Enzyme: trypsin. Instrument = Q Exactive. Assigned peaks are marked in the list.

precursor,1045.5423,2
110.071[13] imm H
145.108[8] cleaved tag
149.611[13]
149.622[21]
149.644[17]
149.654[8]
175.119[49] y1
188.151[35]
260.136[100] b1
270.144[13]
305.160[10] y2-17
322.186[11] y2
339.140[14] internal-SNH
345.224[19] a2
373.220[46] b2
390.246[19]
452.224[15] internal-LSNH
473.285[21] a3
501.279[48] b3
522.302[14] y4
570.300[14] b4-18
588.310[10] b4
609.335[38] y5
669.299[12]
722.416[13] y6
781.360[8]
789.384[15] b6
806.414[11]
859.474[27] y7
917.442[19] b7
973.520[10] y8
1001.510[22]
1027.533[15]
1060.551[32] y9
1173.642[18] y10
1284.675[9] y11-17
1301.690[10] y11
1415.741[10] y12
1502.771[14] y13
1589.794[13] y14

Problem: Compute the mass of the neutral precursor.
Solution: The m/z less the proton mass (1.00728), all multiplied by 2, is 2089.070 Da.

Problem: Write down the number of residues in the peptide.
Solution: 17 residues.

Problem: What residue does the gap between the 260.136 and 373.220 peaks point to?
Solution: The gap is 113.084, which matches leucine or isoleucine (L/I), residue mass 113.084.

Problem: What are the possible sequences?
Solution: (itraq4)-DLQSSNQLSNHISSLFR, 0.99

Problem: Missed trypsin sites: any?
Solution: No.

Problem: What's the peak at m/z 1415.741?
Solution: m/z 1415.741 = y12; the last 12 residues (NQLSNHISSLFR), charge 1+.